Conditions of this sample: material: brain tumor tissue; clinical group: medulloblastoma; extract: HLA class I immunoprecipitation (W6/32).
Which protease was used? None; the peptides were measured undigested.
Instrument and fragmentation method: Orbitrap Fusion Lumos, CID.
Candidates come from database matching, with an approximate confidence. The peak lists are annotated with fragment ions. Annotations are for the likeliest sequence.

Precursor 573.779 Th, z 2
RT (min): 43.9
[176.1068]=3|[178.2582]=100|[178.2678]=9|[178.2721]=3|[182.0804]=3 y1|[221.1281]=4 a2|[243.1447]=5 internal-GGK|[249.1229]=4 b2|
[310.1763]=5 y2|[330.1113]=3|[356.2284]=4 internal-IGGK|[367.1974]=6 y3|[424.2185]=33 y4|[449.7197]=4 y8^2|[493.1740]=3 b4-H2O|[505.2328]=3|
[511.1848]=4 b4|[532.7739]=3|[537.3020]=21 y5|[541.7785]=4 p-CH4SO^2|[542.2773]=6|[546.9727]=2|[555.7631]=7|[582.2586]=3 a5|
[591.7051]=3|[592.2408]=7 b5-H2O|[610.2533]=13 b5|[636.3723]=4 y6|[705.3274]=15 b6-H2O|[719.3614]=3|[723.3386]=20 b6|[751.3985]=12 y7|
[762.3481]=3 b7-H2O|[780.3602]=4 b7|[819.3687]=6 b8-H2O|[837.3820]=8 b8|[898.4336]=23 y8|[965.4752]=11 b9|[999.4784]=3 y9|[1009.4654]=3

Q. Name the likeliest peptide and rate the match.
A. FTM(ox)DVIGGKY - high, 99%

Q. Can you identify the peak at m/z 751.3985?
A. m/z 751.3985 = y7; the last 7 residues (DVIGGKY), charge 1+.

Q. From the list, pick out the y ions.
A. y1, y2, y3, y4, y5, y6, y7, y8 and y9.